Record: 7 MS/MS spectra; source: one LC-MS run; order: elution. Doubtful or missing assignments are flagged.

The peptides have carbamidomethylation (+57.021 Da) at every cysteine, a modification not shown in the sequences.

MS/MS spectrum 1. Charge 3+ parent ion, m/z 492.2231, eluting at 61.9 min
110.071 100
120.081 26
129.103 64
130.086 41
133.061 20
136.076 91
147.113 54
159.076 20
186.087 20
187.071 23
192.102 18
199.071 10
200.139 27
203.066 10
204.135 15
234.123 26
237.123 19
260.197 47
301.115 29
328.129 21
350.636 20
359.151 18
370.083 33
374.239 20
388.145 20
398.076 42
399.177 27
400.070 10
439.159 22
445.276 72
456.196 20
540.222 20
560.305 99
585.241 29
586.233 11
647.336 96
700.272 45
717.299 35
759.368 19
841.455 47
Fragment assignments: none made
First choice: no confident match

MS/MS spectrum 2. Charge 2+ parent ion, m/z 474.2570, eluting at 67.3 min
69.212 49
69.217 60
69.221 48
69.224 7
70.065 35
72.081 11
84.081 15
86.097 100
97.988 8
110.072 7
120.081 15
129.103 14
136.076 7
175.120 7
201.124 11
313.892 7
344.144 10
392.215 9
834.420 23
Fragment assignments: none made
First choice: no reliable match

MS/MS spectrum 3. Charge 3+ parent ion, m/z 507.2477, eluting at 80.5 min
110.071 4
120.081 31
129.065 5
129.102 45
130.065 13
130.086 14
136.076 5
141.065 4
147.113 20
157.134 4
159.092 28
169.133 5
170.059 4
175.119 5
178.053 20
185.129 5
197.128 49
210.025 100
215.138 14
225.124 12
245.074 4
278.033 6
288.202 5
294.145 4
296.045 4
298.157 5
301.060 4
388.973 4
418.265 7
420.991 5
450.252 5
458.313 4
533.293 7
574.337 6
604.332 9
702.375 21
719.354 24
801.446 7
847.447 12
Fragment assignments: none made
First choice: no peptide assigned

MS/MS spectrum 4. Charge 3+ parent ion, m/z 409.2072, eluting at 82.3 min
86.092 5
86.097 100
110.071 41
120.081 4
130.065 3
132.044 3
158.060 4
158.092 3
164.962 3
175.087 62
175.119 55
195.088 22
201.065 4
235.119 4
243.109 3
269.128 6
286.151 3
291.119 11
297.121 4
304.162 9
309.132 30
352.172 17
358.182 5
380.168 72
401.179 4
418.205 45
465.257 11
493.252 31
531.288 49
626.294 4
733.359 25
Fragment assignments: none made
First choice: not identified

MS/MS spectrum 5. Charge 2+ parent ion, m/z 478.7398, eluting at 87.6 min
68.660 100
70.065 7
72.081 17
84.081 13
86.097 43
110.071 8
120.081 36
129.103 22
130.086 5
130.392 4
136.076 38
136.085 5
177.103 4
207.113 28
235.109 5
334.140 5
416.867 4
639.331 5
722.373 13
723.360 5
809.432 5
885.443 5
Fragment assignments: 84.081 (immonium K-NH3); 86.097 (immonium L/I); 120.081 (immonium F); 129.103 (y1-H2O+); 130.086 (y1-NH3+); 136.076 (immonium Y); 207.113 (a2+); 235.109 (b2+); 334.140 (DFA internal); 722.373 (y6+); 885.443 (y7+)
First choice: AYDFALEK (prob. 0.55)

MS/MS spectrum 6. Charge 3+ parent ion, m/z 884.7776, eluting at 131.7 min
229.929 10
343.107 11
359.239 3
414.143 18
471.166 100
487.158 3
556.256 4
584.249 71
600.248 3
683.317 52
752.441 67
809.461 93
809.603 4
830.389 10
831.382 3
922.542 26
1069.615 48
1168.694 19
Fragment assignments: none made
First choice: none found
Seems to contain ions of: CAQAGLVFIGPPAQAIR, 2+, precursor 884.98. Ions: 359.239 (y3+); 752.441 (y7+); 809.461 (y8+); 922.542 (y9+); 1069.615 (y10+)

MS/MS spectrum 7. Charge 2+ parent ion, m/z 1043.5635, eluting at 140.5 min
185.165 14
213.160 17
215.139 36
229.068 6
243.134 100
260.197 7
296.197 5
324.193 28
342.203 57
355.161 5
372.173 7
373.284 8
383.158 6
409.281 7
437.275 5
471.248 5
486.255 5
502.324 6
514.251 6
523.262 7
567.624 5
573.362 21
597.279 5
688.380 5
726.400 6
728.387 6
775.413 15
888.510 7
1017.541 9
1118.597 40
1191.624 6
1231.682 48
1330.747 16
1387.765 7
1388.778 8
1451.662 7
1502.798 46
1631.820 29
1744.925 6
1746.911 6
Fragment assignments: none made
First choice: no peptide assigned

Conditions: Origin (species): Caenorhabditis elegans. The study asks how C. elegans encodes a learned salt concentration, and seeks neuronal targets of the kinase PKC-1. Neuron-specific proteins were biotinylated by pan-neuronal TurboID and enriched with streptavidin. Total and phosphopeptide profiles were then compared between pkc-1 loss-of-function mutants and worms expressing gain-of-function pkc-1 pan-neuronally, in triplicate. Recorded for this sample: material: whole animals, neuronal proteins labelled by TurboID; genotype: pkc-1(nj3) loss of function; pan-neuronal TurboID; time: young adult; extract: streptavidin-enriched proteins, total peptides. Enzyme used for proteolysis: trypsin. Peptides were fragmented with HCD and the spectra were recorded on Q Exactive HF.